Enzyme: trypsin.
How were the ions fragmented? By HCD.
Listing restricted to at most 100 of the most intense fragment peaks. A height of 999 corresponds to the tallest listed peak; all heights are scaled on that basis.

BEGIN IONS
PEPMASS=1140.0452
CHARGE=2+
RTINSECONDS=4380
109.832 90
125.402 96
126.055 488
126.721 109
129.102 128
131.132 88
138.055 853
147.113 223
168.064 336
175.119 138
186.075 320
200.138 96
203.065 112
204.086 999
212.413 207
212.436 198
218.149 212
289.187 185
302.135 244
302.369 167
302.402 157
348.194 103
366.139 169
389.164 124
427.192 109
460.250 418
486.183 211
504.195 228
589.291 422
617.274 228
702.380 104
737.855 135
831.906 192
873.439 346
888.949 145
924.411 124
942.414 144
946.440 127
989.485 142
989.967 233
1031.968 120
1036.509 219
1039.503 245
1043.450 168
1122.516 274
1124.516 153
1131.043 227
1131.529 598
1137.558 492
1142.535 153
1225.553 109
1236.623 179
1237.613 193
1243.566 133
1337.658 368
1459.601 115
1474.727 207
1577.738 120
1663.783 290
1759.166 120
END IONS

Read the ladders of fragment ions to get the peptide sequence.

Precursor record: m/z 1140.0452 | charge 2+ | neutral mass 2278.076 Da.

The y ladder begins at 19.018 (water plus a proton) and is read from the C-terminus:
y1 147.113: +128.095 = K
y2 218.149: +71.036 = A
y3 289.187: +71.038 = A
y5 460.250: +171.063 = possibly G + N
y6 589.291: +129.041 = E
y7 702.380: +113.089 = L/I
y9 873.439: +171.059 = possibly G + N
y10 1036.509: +163.070 = Y
y11 1137.558: +101.049 = T
y12 1236.623: +99.065 = V
y13 1337.658: +101.035 = T
y14 1474.727: +137.069 = H
Delta mass, final y ion to intact peptide (MH+): 804.36 = residues not identified by this step

With a proton (1.007) as the starting point, the b ladder from the N-terminus reads:
b2 203.065: +202.058 = possibly A + M, or D + S
b3 302.135: +99.070 = V
b4 389.164: +87.029 = S
b5 504.195: +115.031 = D
b6 617.274: +113.079 = L/I
b 942.414: +325.140 = residues not identified by this step
b 1043.450: +101.036 = T
b 1142.535: +99.085 = V
b 1243.566: +101.031 = T

b 617.274 plus y 1474.727 differs from the neutral mass plus two protons by 188.09 = possibly S + T

Partial sequence: <202.058>VSDL<188.09>HTVTY<171.059>LE<171.063>AAK. Read L as L or I.

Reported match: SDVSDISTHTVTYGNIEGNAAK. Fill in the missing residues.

SD accounts for the 202.058 gap (calc. 202.059).
ST accounts for the 188.09 gap (calc. 188.080).
GN accounts for the 171.059 gap (calc. 171.064).
GN accounts for the 171.063 gap (calc. 171.064).
Whole peptide: calculated 2278.071 Da, measured 2278.076.

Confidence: secure
Marked peaks: {"129.102": "y1-H2O", "147.113": "y1", "200.138": "y2-H2O", "203.065": "b2", "218.149": "y2", "289.187": "y3", "302.135": "b3", "389.164": "b4", "427.192": "internal-STHT", "460.250": "y5", "486.183": "b5-H2O", "504.195": "b5", "589.291": "y6", "617.274": "b6", "702.380": "y7", "737.855": "y14++", "831.906": "y16++", "873.439": "y9", "924.411": "b9-H2O", "942.414": "b9", "989.485": "y19++", "1036.509": "y10", "1043.450": "b10", "1124.516": "b11-H2O", "1131.043": "p-H2O++", "1131.529": "p-NH3++", "1137.558": "y11", "1142.535": "b11", "1225.553": "b12-H2O", "1236.623": "y12", "1237.613": "y12 M+1", "1243.566": "b12", "1337.658": "y13", "1474.727": "y14", "1577.738": "b15"}